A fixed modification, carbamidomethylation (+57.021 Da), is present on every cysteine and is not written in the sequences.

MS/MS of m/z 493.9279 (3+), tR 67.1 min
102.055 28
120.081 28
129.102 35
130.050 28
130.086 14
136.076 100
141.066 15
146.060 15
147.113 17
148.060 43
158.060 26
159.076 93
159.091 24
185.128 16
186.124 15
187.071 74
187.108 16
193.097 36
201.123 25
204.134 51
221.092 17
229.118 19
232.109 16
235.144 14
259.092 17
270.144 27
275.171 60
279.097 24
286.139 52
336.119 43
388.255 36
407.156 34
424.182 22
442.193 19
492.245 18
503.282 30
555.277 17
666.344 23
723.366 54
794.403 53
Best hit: DAVSSLIAGYDLAGK
Probability: 99%
Formula: C65H106N16O23
Explained intensity: 75%
Cleavages seen: 10 of 14
Protein: Allophycocyanin, beta subunit (apcF, O50209)
Location: 3-17
Organism: Synechococcus elongatus
Observed mass: 1478.762 Da
Order not shown by the fragments: D1-A2, S4-I7
Interpreted peaks: {"147.113": "y(1)", "204.134": "y(2)", "275.171": "y(3)", "388.255": "y(4)", "503.282": "y(5)", "666.344": "y(6)", "723.366": "y(7)", "794.403": "y(8)", "187.071": "b(2)", "286.139": "b(3)", "129.102": "y(1)-H2O", "130.086": "y(1)-NH3", "186.124": "y(2)-H2O", "187.108": "y(2)-NH3", "442.193": "b(5)-H2O", "555.277": "b(6)-H2O", "159.076": "a(2)", "185.128": "int. IA", "193.097": "int. GY-CO", "201.123": "int. SL", "221.092": "int. GY", "229.118": "int. DL", "279.097": "int. YD", "336.119": "int. GYD", "407.156": "int. AGYD", "136.076": "Imm-Y"}

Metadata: Taxon: Synechococcus elongatus PCC 7942 = FACHB-805. Isolated thylakoid membranes digested in-solution with trypsin (Rapigest, ammonium bicarbonate), C18 StageTip desalting; nanoLC-MS/MS on a Q Exactive in data-dependent top-10 mode; label-free quantification in Progenesis QI. The sample: strain: PCC 7942; material: isolated thylakoid membranes; genotype: wild type; medium: BG11; treatment: growth light (40 µmol photons m-2 s-1); time: 14 days. enzyme=trypsin. The mass spectrometer used for acquisition was Q Exactive.